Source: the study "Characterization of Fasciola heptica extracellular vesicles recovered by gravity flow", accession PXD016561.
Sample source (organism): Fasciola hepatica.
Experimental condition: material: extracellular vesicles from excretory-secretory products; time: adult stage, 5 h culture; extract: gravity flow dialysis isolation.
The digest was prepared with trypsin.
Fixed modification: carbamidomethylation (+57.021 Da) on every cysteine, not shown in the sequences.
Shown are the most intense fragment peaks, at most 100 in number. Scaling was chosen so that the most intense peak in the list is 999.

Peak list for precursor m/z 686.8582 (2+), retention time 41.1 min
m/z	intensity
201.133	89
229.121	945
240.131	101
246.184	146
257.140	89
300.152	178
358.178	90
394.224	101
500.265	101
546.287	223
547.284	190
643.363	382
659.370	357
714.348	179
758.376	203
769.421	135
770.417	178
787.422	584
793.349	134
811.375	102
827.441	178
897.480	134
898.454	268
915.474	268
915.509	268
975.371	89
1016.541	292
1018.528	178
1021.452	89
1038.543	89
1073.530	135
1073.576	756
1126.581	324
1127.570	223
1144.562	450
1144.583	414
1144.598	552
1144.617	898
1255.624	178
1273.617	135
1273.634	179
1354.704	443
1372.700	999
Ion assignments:
229.121,b(2)
246.184,y(2)
300.152,b(3)
394.224,y(7)++
500.265,y(9)-NH3++
546.287,y(5)
659.370,y(6)
714.348,b(7)
769.421,y(7)-H2O
770.417,y(7)-NH3
787.422,y(7)
827.441,b(8)
897.480,y(8)-H2O
898.454,y(8)-NH3
915.474,y(8)
1016.541,y(9)
1073.576,y(10)
1126.581,y(11)-H2O
1127.570,y(11)-NH3
1144.598,y(11)
1255.624,y(12)-H2O
1273.634,y(12)
Putative IDs: {"VEAGTQQLDNAVK": "confident, 99%"}
Chemical formula: C57H97N17O22
Precursor error: +1.8 ppm
Intensity explained: 54%
Bonds covered: 9 of 12
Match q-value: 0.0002
From protein: Syntaxin-12 (D915_007266, A0A4E0R1N7)
Organism: Fasciola hepatica